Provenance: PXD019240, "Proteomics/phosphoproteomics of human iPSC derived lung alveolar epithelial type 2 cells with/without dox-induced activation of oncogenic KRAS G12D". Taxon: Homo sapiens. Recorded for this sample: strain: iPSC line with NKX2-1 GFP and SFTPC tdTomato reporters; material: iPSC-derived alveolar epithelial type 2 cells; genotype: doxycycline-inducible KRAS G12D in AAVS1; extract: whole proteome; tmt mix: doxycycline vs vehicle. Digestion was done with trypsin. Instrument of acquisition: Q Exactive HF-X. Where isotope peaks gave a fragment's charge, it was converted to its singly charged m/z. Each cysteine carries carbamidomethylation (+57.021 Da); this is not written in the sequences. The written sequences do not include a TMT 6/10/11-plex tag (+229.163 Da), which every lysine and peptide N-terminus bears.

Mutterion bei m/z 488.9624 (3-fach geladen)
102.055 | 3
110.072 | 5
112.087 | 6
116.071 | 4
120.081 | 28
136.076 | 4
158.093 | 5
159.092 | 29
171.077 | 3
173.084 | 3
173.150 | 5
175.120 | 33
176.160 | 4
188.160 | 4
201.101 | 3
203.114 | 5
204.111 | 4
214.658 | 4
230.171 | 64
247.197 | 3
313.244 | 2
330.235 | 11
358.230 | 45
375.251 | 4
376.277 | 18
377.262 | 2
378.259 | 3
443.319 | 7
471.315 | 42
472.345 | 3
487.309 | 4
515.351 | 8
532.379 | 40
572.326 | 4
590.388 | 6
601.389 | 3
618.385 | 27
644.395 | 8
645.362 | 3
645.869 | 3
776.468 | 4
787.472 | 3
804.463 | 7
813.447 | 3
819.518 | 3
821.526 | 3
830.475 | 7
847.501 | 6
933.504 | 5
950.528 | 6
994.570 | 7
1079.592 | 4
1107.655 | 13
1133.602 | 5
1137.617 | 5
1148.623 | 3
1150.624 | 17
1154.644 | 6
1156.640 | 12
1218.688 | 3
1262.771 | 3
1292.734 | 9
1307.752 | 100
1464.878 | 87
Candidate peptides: {"QLFWEKR": "99%"}
PTMs: only the fixed ones
Elemental formula: C64[13C]8H111N15[15N]2O15
Precursor mass error: -0.1 ppm
Explained intensity: 64%
Backbone bonds with an ion: 6 of 6
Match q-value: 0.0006
Species: Homo sapiens
Measured neutral mass: 1463.865 Da
Assignments: 175.120 is y1, 532.379 is y2, 847.501 is y4, 994.570 is y5, 1107.655 is y6, 358.230 is b1, 471.315 is b2, 618.385 is b3, 804.463 is b4, 933.504 is b5, 158.093 is y1-NH3, 515.351 is y2-NH3, 644.395 is y3-NH3, 830.475 is y4-NH3, 330.235 is a1, 443.319 is a2, 590.388 is a3, 776.468 is a4, 1464.878 is p, 487.309 is int. EK, 102.055 is imm(E), 112.087 is imm(R-NH3), 120.081 is imm(F), 159.092 is imm(W), 230.171 is whole tag